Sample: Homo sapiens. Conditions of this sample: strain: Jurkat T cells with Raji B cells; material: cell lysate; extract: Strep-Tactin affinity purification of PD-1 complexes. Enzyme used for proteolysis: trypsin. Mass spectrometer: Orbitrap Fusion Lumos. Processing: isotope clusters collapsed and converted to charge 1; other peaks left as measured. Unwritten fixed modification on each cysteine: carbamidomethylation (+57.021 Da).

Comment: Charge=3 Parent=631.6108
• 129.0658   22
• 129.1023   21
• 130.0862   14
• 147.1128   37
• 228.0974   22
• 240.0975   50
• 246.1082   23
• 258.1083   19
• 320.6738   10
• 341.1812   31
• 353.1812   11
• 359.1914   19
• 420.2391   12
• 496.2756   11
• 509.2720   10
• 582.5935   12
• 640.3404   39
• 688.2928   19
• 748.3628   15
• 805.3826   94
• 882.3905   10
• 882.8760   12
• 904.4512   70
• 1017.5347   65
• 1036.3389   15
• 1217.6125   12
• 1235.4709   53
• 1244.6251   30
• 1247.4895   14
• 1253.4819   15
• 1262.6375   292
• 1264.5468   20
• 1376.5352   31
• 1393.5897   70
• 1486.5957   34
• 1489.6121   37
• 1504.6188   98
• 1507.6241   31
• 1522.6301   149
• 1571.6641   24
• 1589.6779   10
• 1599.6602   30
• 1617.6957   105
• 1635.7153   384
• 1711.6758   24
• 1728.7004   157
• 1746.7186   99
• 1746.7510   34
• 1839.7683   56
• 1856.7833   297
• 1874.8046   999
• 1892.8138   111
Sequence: EQLEEEEEAKHNLEK + a calcium ion in place of two protons (+37.947 Da) (site open) - 90%
From protein: Myosin-9 (MYH9, P35579); Taxon: Homo sapiens; Observed mass: 1891.811 Da
Interpreted peaks: 1635.7153: y13, 1728.7004: b14-H2O, 1522.6301: y12, 1892.8138: precursor, 1746.7186: b14, 1504.6188: y12-H2O, 1393.5897: y11, 1235.4709: b10-H2O, 240.0975: b2-H2O, 640.3404: y5, 147.1128: y1, 1746.7510: y14-NH3, 1599.6602: b13-H2O, 129.1023: y1-H2O, 1264.5468: y10, 258.1083: b2, 688.2928: y11-H2O++, 1253.4819: b10, 1036.3389: b8-H2O, 130.0862: y1-NH3, 420.2391: y7++, 353.1812: b3-H2O, 320.6738: y5++, 882.3905: y14++